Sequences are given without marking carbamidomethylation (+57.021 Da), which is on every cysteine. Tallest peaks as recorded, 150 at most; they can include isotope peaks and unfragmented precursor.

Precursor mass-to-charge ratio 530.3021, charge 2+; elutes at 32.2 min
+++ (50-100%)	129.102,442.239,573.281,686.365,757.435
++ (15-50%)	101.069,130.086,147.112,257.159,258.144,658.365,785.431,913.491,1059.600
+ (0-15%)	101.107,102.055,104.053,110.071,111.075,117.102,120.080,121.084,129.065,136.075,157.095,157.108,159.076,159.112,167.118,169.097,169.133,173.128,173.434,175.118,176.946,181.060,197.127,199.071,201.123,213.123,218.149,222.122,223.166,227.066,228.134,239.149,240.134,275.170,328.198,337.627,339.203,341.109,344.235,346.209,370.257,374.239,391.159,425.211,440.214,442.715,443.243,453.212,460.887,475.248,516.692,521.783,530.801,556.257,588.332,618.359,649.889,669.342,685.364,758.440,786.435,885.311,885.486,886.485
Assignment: RAVDMLVQK, probability 0.99
Modified residues: none
Chemical formula: C45H82N14O13S
Calculated monoisotopic mass: 1058.5906 Da
Precursor mass error: -0.9 ppm
Source protein: Glycine/betaine/sarcosine/D-proline reductase family selenoprotein B (HMPREF9195_00486, A0AA87TFR0)
Observed mass: 1058.590 Da
Order taken from the database: R1-D4
Identified fragments: 101.069 -> Imm-Q, 101.107 -> Imm-K, 104.053 -> Imm-M, 129.102 -> y1-H2O, 130.086 -> y1-NH3, 147.112 -> y1, 228.134 -> VQ internal, 257.159 -> y2-H2O, 258.144 -> y2-NH3, 275.170 -> y2, 374.239 -> y3, 425.211 -> b4-NH3, 442.239 -> b4, 443.243 -> b4 M+1, 521.783 -> prec-NH3^2, 556.257 -> b5-NH3, 573.281 -> b5, 618.359 -> y5, 658.365 -> a6, 669.342 -> b6-NH3, 686.365 -> b6, 757.435 -> a7, 758.440 -> a7 M+1, 785.431 -> b7, 786.435 -> b7 M+1, 885.486 -> y8-H2O, 886.485 -> y8-H2O M+1, 913.491 -> b8, 1059.600 -> prec

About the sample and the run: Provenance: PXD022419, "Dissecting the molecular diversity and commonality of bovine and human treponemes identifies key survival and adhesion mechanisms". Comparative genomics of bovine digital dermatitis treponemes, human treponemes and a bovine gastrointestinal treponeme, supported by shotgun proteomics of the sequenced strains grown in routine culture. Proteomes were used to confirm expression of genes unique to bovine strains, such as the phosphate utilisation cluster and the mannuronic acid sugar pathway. The sample: material: cell pellet. The protein sample was treated with trypsin for digestion. The instrument was Q Exactive.